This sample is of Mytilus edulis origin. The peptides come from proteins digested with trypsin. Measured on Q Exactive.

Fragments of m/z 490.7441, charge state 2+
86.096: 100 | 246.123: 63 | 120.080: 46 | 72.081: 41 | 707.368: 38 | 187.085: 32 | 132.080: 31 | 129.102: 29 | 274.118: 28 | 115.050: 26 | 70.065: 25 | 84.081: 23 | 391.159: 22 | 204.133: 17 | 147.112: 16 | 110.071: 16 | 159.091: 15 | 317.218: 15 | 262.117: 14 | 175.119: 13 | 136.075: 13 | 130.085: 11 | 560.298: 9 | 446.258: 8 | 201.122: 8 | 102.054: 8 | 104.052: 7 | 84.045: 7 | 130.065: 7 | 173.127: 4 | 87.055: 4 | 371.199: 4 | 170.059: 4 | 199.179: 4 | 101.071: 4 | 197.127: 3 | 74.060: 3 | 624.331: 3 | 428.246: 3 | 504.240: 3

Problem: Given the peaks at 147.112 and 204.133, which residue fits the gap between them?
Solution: The gap amounts to 57.021; the matching residue is glycine (G) at residue mass 57.021.

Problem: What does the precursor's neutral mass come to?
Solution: 979.474 Da, found by subtracting 1.00728 from the m/z and multiplying the difference by 2.

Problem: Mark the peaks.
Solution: E-H2O immonium at 84.045; K-NH3 immonium at 84.081; L/I immonium at 86.096; N immonium at 87.055; E immonium at 102.054; F immonium at 120.080; y1-H2O at 129.102; y1-NH3 at 130.085; y1 at 147.112; W immonium at 159.091; y2 at 204.133; a2 at 246.123; int FN at 262.117; b2 at 274.118; y3 at 317.218; int FNE at 391.159; y4-H2O at 428.246; y4 at 446.258; int FNEL at 504.240; y5 at 560.298; y6 at 707.368

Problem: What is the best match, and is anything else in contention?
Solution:
* SWFNELGK, 99%